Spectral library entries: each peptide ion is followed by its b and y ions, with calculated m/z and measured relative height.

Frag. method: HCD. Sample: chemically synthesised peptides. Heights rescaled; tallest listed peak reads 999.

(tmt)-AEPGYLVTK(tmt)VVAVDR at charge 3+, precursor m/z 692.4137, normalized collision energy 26
175.1190 ... 999 "y(1)"
290.1459 ... 30 "y(2)"
301.2073 ... 160 "b(1)"
389.2143 ... 40 "y(3)"
430.2499 ... 589 "b(2)"
460.2514 ... 80 "y(4)"
508.3267 ... 40 "y(7)++"
558.8505 ... 90 "y(8)++"
559.3198 ... 100 "y(5)"
584.3242 ... 40 "b(4)"
608.3848 ... 90 "y(9)++"
658.3882 ... 50 "y(6)"
664.9268 ... 80 "y(10)++"
709.4264 ... 220 "b(9)++"
747.3875 ... 100 "b(5)"
758.9606 ... 160 "b(10)++"
808.4948 ... 150 "b(11)++"
823.4955 ... 539 "y(13)++"
844.0134 ... 110 "b(12)++"
860.4716 ... 80 "b(6)"
888.0168 ... 80 "y(14)++"
893.5476 ... 60 "b(13)++"
951.0610 ... 839 "b(14)++"
959.5400 ... 440 "b(7)"
1015.6461 ... 30 "y(7)"

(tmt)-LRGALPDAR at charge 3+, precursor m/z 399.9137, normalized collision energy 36
175.1190 ... 200 "y(1)"
229.6215 ... 60 "y(4)++"
246.1561 ... 999 "y(2)"
250.1813 ... 50 "b(2)++"
278.6920 ... 30 "b(3)++"
314.2106 ... 60 "b(4)++"
343.2543 ... 30 "b(1)"
361.1830 ... 50 "y(3)"
370.7527 ... 130 "b(5)++"
419.2790 ... 50 "b(6)++"
458.2358 ... 130 "y(4)"
476.7925 ... 430 "b(7)++"
512.3110 ... 10 "b(8)++"
571.3198 ... 20 "y(5)"
627.4139 ... 30 "b(4)"
699.3784 ... 40 "y(7)"
740.4980 ... 40 "b(5)"

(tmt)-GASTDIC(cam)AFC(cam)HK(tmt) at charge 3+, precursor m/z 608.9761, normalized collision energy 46
120.0811 ... 180 "Imm-F"
257.1710 ... 90 "y(2)++"
287.1917 ... 50 "b(1)"
337.1863 ... 20 "y(3)++"
358.2288 ... 100 "b(2)"
376.2757 ... 320 "y(1)"
445.2608 ... 90 "b(3)"
513.3347 ... 150 "y(2)"
546.3085 ... 70 "b(4)"
661.3354 ... 999 "b(5)"
673.3653 ... 70 "y(3)"
774.4195 ... 110 "b(6)"
820.4337 ... 30 "y(4)"
891.4708 ... 10 "y(5)"
934.4501 ... 50 "b(7)"
1005.4872 ... 20 "b(8)"

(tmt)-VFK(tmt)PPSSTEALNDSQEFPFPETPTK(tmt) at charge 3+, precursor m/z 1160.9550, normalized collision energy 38
287.6917 ... 40 "y(3)++"
329.2386 ... 190 "b(1)"
338.2156 ... 20 "y(4)++"
376.2757 ... 310 "y(1)"
417.2861 ... 90 "b(3)++"
451.2632 ... 60 "y(6)++"
476.3070 ... 130 "b(2)"
477.3234 ... 90 "y(2)"
524.7974 ... 20 "y(7)++"
557.8549 ... 60 "b(6)++"
574.3762 ... 999 "y(3)"
601.3709 ... 60 "b(7)++"
651.8947 ... 100 "b(8)++"
675.4238 ... 370 "y(4)"
716.4160 ... 420 "b(9)++"
751.9346 ... 470 "b(10)++"
804.4664 ... 50 "y(5)"
808.4766 ... 200 "b(11)++"
833.5649 ... 500 "b(3)"
865.4981 ... 140 "b(12)++"
901.5192 ... 739 "y(6)"
923.0115 ... 290 "b(13)++"
930.6177 ... 20 "b(4)"
966.5276 ... 120 "b(14)++"
1030.5569 ... 70 "b(15)++"
1048.5876 ... 90 "y(7)"
1095.0781 ... 70 "b(16)++"
1145.6404 ... 300 "y(8)"
1201.7345 ... 20 "b(7)"
1292.7089 ... 40 "y(9)"
1302.7822 ... 20 "b(8)"
1431.8248 ... 60 "b(9)"
1502.8619 ... 50 "b(10)"
1615.9459 ... 20 "b(11)"

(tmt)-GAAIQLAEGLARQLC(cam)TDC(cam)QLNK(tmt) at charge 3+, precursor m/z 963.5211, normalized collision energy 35
287.1917 ... 250 "b(1)"
358.2288 ... 470 "b(2)"
376.2757 ... 999 "y(1)"
429.2659 ... 729 "b(3)"
490.3187 ... 619 "y(2)"
542.3500 ... 609 "b(4)"
603.4027 ... 340 "y(3)"
670.4086 ... 729 "b(5)"
690.9117 ... 230 "b(12)++"
731.4613 ... 110 "y(4)"
754.9410 ... 90 "b(13)++"
783.4926 ... 420 "b(6)"
811.4830 ... 80 "b(14)++"
854.5297 ... 340 "b(7)"
891.4919 ... 939 "y(5)"
924.9847 ... 50 "y(13)++"
942.0222 ... 60 "b(16)++"
953.4954 ... 470 "y(14)++"
983.5723 ... 450 "b(8)"
999.5356 ... 889 "b(17)++"
1006.5189 ... 200 "y(6)"
1018.0167 ... 110 "y(15)++"
1040.5938 ... 250 "b(9)"
1053.5353 ... 160 "y(16)++"
1079.5509 ... 90 "b(18)++"
1107.5665 ... 200 "y(7)"
1110.0774 ... 160 "y(17)++"
1143.5802 ... 270 "b(19)++"
1153.6779 ... 200 "b(10)"
1174.1066 ... 210 "y(18)++"
1200.1223 ... 130 "b(20)++"
1224.7150 ... 140 "b(11)"
1230.6487 ... 130 "y(19)++"
1257.1437 ... 140 "b(21)++"
1266.1672 ... 320 "y(20)++"
1267.5972 ... 370 "y(8)"
1301.6858 ... 100 "y(21)++"
1380.6813 ... 110 "y(9)"
1508.7399 ... 70 "y(10)"

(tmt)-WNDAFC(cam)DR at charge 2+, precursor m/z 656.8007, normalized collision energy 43
175.1190 ... 999 "y(1)"
290.1459 ... 80 "y(2)"
416.2495 ... 190 "b(1)"
450.1765 ... 60 "y(3)"
530.2924 ... 140 "b(2)"
597.2449 ... 60 "y(4)"
645.3194 ... 759 "b(3)"
668.2820 ... 629 "y(5)"
716.3565 ... 310 "b(4)"
783.3090 ... 80 "y(6)"
863.4249 ... 100 "b(5)"
897.3519 ... 90 "y(7)"

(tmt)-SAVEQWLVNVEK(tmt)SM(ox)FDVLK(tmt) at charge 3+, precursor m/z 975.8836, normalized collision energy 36
317.2022 ... 333 "b(1)"
376.2757 ... 999 "y(1)"
388.2393 ... 533 "b(2)"
487.3078 ... 666 "b(3)"
489.3598 ... 466 "y(2)"
588.4282 ... 799 "y(3)"
616.3503 ... 733 "b(4)"
703.4551 ... 133 "y(4)"
721.4281 ... 133 "y(8)++"
744.4089 ... 999 "b(5)"
785.9494 ... 67 "y(9)++"
850.5236 ... 266 "y(5)"
892.5051 ... 67 "y(11)++"
921.5299 ... 466 "b(12)++"
930.4882 ... 799 "b(6)"
942.0392 ... 133 "y(12)++"
965.0460 ... 400 "b(13)++"
998.5813 ... 200 "y(13)++"
1038.5636 ... 133 "b(14)++"
1043.5723 ... 666 "b(7)"
1091.6210 ... 133 "y(14)++"
1142.6407 ... 533 "b(8)"
1169.6113 ... 133 "b(16)++"
1220.1715 ... 67 "y(16)++"
1256.6836 ... 266 "b(9)"
1355.7521 ... 200 "b(10)"
1484.7947 ... 133 "b(11)"

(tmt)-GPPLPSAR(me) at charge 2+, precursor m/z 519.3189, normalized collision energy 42
189.1346 ... 999 "y(1)"
222.6319 ... 20 "y(4)++"
260.1717 ... 70 "y(2)"
287.1917 ... 699 "b(1)"
327.7003 ... 10 "y(6)++"
347.2037 ... 30 "y(3)"
376.2267 ... 90 "y(7)++"
384.2444 ... 300 "b(2)"
444.2565 ... 250 "y(4)"
481.2972 ... 40 "b(3)"
557.3406 ... 40 "y(5)"
594.3813 ... 569 "b(4)"
654.3933 ... 160 "y(6)"
751.4461 ... 160 "y(7)"
778.4661 ... 90 "b(6)"
849.5032 ... 40 "b(7)"

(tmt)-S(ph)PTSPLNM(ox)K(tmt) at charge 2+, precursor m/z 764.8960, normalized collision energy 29
376.2757 ... 110 "y(1)"
397.1686 ... 999 "b(1)"
424.2491 ... 20 "y(5)++"
467.7651 ... 20 "y(6)++"
523.3112 ... 30 "y(2)"
566.8153 ... 30 "y(8)++"
637.3541 ... 40 "y(3)"
847.4909 ... 240 "y(5)"
892.4379 ... 30 "b(6)"
934.5229 ... 70 "y(6)"
1006.4808 ... 40 "b(7)"
1132.6234 ... 440 "y(8)"

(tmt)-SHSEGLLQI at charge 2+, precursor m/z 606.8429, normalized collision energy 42
132.1019 ... 40 "y(1)"
260.1605 ... 30 "y(2)"
317.2022 ... 90 "b(1)"
335.6715 ... 160 "b(4)++"
364.1823 ... 999 "b(5)++"
420.7243 ... 100 "b(6)++"
454.2611 ... 250 "b(2)"
477.2663 ... 10 "b(7)++"
541.2932 ... 90 "b(3)"
670.3358 ... 130 "b(4)"
727.3572 ... 500 "b(5)"
840.4413 ... 230 "b(6)"
953.5254 ... 40 "b(7)"

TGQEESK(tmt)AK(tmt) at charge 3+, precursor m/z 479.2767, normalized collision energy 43
159.0764 ... 280 "b(2)"
287.1350 ... 110 "b(3)"
376.2757 ... 400 "y(1)"
402.7890 ... 310 "y(3)++"
416.1776 ... 20 "b(4)"
446.3050 ... 999 "y(4)++"
447.3128 ... 709 "y(2)"
510.8263 ... 709 "y(5)++"
575.3476 ... 789 "y(6)++"
639.3769 ... 60 "y(7)++"
667.8876 ... 90 "y(8)++"
891.6028 ... 30 "y(4)"